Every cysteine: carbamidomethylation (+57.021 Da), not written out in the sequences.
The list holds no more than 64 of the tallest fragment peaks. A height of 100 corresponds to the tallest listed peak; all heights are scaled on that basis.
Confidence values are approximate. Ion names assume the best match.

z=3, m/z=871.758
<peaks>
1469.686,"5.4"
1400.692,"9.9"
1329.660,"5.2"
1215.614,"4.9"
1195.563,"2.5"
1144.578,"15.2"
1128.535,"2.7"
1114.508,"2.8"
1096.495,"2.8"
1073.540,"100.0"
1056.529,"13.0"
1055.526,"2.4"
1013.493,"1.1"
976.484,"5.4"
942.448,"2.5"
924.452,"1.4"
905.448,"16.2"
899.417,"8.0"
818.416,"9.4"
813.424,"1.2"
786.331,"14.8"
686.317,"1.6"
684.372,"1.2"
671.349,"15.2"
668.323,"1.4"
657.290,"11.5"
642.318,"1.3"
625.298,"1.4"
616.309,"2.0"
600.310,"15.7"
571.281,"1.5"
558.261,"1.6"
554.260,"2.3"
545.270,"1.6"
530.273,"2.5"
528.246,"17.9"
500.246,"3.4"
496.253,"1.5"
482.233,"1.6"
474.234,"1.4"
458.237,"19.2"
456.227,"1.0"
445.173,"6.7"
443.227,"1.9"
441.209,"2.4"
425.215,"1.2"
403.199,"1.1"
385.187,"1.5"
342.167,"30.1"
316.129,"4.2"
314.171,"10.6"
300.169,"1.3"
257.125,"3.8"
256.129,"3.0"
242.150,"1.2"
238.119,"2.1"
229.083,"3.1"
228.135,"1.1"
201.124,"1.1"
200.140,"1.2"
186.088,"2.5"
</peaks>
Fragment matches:
458.237	y4
600.310	y6 +AA
671.349	y7 +A
818.416	y8 +F
905.448	y9 +S
976.484	y10 +A
1073.540	y11 +P
1144.578	y12 +A
1215.614	y13 +A
1329.660	y14 +N
1400.692	y15 +A
229.083	b2 +[Acetyl]-AD
342.167	b3 +L
528.246	b4 +W
657.290	b5 +E
786.331	b6 +E
899.417	b7 +L
1114.508	b9 +QS
1469.686	b13
441.209	y4-NH3
1055.526	y11-H2O
1096.495	b9-H2O
1195.563	b10-H2O
314.171	a3
186.088	int. AN
238.119	int. PAS-H2O
242.150	int. LQ
256.129	int. PAS
257.125	int. ANA
300.169	int. LW
316.129	int. WE
403.199	int. PASF
445.173	int. WEE
474.234	int. PASFA
545.270	int. PASFAA
558.261	int. LWEE
Proposed sequence: [Acetyl]-ADLWEELQSVANAAPASFAAAPGER
Estimated confidence: 99%
PTMs: acetylation on the N-terminus
Monoisotopic mass: 2612.2507 Da
Matched intensity: 87%
Bonds covered: 18 of 24
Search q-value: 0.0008
Source protein: Annexin (anxa3a, A0A8M1N272)
Position in protein: 2-26
Protein's organism: Danio rerio
Stretches of unproven order: A1-D2, Q8-S9, P22-R25

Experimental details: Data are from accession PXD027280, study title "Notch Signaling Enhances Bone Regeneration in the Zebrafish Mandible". Material from Danio rerio was analysed. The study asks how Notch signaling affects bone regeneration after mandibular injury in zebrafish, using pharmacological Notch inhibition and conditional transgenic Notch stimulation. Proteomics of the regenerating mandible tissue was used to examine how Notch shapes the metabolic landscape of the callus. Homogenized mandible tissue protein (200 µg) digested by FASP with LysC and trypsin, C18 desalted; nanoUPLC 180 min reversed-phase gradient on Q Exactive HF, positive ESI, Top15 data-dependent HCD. The sample: material: regenerating mandible tissue. Digestion of the proteins employed trypsin. The instrument in this experiment was Q Exactive HF. These are deconvoluted peaks, so an ion of higher charge, the precursor included, can appear at its 1+ m/z.